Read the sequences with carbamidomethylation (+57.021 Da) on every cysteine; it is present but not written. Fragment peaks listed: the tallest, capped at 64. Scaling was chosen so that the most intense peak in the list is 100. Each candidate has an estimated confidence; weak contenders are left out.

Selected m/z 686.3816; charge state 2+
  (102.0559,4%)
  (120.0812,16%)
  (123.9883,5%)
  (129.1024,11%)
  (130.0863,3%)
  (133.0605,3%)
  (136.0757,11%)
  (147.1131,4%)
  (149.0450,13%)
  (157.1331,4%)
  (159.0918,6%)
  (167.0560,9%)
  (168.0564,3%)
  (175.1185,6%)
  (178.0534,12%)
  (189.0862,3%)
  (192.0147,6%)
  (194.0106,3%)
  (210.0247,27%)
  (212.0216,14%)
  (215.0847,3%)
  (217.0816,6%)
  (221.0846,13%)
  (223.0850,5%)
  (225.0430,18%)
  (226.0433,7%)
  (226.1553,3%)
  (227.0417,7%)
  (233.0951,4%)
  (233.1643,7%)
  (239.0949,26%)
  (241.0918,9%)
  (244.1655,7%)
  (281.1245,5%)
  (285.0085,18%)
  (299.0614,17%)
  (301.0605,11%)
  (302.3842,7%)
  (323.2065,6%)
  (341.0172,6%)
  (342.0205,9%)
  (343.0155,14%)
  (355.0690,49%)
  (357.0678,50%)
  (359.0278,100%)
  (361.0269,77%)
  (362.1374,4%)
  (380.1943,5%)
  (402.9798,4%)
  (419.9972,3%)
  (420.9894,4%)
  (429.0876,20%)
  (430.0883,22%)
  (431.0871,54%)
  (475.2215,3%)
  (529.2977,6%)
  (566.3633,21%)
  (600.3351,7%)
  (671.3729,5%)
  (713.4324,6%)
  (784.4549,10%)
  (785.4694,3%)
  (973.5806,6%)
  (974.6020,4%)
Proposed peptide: MTELLLAAGPLDK [90%]
Theoretical neutral mass: 1370.7479 Da
Precursor mass error: +0.5 ppm
Peak assignments:
102.0559 imm. E
129.1024 y1-H2O
130.0863 y1-NH3
147.1131 y1
215.0847 b2-H2O
233.0951 b2
362.1374 b3
475.2215 b4
529.2977 y5
600.3351 y6
671.3729 y7
784.4549 y8

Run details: Cleaved with trypsin. Spectra were acquired on Orbitrap Fusion. Fragment m/z values are singly charged equivalents where a charge could be assigned, and as recorded otherwise.